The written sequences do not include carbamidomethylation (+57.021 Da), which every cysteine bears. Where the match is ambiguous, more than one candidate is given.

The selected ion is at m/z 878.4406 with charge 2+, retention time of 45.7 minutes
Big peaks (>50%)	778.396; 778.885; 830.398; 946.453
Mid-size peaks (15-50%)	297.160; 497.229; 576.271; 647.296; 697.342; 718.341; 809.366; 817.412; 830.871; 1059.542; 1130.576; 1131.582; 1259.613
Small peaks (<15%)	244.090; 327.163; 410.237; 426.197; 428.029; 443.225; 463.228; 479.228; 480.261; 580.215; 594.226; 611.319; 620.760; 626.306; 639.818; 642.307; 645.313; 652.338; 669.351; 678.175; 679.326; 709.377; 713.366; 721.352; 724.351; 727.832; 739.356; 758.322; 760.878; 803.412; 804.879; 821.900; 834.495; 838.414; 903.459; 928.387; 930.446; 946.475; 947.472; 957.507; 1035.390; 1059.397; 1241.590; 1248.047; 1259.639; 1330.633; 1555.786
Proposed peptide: LSPQAEAIEVAAGESAGR
Estimated confidence: 99%
Alternatives: -
PTMs: none; Molecular formula: C73H122N22O28; Calculated monoisotopic mass: 1754.8799 Da; Matched intensity: 47%; Bond coverage: 11 of 17; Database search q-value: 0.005; Source protein: Chloride intracellular channel protein 6 (CLIC6, Q96NY7); Protein's organism: Homo sapiens; Precursor neutral mass: 1754.867 Da; Residues whose order the peaks leave open: P3-Q4, G13-R18
Fragment annotation: 426.197 [int(PQAE)], 497.229 [int(PQAEA)], 576.271 [y6], 626.306 [b6], 647.296 [y7], 669.351 [a7], 679.326 [b7-H2O], 697.342 [b7], 718.341 [y8], 721.352 [y15-NH3^2+], 778.396 [y16^2+], 817.412 [y9], 821.900 [y17^2+], 946.453 [y10], 1059.542 [y11], 1130.576 [y12], 1131.582 [y12 M+1], 1241.590 [y13-H2O], 1259.613 [y13], 1330.633 [y14], 1555.786 [y16]

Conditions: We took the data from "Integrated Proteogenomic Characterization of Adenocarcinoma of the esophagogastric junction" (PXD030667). Sample species: Homo sapiens. Proteolysis: trypsin. The peptides were measured on autoflex.